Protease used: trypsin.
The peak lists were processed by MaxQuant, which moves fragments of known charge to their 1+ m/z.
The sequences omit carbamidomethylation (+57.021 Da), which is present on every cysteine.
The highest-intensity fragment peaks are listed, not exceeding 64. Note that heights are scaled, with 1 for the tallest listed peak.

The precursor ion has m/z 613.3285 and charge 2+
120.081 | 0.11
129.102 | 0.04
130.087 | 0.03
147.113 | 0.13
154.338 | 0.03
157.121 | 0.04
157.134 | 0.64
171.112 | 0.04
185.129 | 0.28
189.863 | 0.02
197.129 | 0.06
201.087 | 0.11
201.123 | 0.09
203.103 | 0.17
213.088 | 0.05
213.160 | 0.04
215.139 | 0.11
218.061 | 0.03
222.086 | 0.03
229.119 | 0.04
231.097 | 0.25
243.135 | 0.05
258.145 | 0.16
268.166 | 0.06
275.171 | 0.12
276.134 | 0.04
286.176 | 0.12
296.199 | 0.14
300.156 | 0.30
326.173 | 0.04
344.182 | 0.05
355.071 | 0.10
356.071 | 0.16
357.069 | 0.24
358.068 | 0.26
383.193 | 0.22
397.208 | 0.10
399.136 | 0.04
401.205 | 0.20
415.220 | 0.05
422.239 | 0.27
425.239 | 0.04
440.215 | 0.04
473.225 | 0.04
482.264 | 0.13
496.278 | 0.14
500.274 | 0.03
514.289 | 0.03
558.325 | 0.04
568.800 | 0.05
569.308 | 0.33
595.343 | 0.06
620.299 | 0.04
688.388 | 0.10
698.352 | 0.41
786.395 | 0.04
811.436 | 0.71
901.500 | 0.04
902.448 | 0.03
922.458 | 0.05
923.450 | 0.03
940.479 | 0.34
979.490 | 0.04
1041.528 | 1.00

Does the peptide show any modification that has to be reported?
No modification to report.

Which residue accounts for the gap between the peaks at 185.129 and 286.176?
The step is 101.047; threonine (T) has residue mass 101.048 and matches it.

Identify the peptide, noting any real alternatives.
1. ALTEIEFFQK (secure)

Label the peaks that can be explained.
  1041.528 y8
  811.436 y6
  157.134 a2
  698.352 y5
  940.479 y7
  569.308 y4
  185.129 b2
  422.239 y3
  231.097 internal-TE
  203.103 internal-TE-CO
  258.145 y2-NH3
  147.113 y1
  286.176 b3
  275.171 y2
  120.081 Imm-F
  215.139 internal-LT
  397.208 b4-H2O
  268.166 b3-H2O
  197.129 internal-LT-H2O
  213.088 internal-TE-H2O
  344.182 internal-LTE
  568.800 y9-H2O^2+
  415.220 b4
  243.135 internal-EI
  473.225 internal-TEIE
  129.102 y1-H2O
  276.134 internal-FQ
  326.173 internal-LTE-H2O
  923.450 y7-NH3
  130.087 y1-NH3